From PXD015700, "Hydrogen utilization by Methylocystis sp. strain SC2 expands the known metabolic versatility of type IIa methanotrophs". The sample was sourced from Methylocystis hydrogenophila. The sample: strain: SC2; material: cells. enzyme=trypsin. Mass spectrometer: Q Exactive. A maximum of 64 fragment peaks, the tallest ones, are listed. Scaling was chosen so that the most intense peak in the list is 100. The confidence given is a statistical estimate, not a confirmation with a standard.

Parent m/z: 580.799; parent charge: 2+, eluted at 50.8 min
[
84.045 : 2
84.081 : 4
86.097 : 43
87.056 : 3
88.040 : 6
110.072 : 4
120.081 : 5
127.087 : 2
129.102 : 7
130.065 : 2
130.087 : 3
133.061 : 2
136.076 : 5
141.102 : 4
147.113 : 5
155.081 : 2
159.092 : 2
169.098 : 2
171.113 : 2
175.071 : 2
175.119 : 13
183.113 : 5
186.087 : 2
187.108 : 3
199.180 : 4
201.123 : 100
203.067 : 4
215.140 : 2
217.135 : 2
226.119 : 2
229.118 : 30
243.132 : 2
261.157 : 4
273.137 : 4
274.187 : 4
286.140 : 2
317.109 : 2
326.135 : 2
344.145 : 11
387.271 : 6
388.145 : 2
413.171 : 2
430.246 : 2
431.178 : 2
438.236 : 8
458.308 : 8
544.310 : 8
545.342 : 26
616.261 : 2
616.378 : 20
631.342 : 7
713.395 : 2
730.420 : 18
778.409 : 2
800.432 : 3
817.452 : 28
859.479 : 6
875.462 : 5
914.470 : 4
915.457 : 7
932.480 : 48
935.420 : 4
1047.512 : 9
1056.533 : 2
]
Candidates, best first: {"DLDSNASALVR": "very high, 99%"}
Modifications: none
Calculated mass: 1159.5833 Da
Share of listed intensity explained: 75%
Bonds covered: 9 of 10
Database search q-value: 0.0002
Annotation:
y1 175.119
y2 274.187
y3 387.271
y4 458.308
y5 545.342
y6 616.378
y7 730.420
y8 817.452
y9 932.480
b2 229.118
b3 344.145
b4 431.178
b6 616.261
y7-17 713.395
y8-17 800.432
y9-18 914.470
y9-17 915.457
b3-18 326.135
b4-18 413.171
a1 88.040
a2 201.123
int. DS-28 175.071
int. NA 186.087
int. DS 203.067
int. DSN 317.109
int. DSNA 388.145
L/I immonium 86.097
N immonium 87.056